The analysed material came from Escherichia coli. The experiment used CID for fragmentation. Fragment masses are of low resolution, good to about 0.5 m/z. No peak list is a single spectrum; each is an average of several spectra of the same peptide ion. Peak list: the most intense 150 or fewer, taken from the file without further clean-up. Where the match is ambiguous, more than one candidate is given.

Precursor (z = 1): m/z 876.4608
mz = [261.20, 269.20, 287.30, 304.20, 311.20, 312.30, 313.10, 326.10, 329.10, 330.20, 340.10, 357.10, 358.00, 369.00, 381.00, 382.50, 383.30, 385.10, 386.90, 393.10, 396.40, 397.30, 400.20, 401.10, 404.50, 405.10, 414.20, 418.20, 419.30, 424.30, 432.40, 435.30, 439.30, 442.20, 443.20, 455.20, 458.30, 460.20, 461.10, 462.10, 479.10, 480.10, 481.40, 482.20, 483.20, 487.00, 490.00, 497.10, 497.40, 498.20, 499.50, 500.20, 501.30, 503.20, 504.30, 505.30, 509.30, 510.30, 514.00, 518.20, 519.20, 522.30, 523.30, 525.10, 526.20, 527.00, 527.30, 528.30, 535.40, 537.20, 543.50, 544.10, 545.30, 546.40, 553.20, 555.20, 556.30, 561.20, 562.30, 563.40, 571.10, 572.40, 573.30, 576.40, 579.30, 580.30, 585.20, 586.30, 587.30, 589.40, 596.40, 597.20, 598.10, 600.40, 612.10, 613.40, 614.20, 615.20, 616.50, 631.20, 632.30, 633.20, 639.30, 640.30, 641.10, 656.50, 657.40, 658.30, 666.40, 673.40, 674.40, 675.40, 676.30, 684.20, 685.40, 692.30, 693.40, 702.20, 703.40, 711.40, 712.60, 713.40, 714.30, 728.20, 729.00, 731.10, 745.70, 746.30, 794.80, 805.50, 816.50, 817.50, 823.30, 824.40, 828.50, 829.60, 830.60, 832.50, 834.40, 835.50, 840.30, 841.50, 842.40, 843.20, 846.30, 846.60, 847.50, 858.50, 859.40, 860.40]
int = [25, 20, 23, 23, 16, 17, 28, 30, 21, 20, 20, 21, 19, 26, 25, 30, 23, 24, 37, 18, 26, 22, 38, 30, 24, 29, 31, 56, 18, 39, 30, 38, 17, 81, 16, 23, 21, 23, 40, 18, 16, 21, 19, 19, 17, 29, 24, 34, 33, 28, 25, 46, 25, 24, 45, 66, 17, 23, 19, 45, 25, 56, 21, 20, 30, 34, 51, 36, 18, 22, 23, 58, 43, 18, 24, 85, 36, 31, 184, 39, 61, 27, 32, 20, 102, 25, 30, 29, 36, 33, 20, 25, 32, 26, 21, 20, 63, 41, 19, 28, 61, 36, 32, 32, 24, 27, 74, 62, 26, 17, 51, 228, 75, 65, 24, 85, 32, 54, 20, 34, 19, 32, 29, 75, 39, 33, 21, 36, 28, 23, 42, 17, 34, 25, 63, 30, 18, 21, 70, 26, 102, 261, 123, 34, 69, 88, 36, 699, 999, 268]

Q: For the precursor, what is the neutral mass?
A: The calculation (m/z − 1.00728) × 1 returns 875.454 Da.

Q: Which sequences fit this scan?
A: AILGSMER (99%)

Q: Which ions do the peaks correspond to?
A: [(579.30, "y5"), (692.30, "y6"), (442.20, "b5"), (555.20, "b6-H2O"), (858.50, "parent-H2O"), (859.40, "parent-NH3"), (443.20, "b5 isotope"), (556.30, "b6-H2O isotope"), (580.30, "y5 isotope"), (693.40, "y6 isotope")]

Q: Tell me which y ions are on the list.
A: y5 and y6.

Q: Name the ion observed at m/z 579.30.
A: That's y5 at m/z 579.30, in other words the last 5 residues (GSMER), charge 1+.

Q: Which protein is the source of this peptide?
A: Threonine--tRNA ligase (thrS, P0A8M3), residues 513 to 520.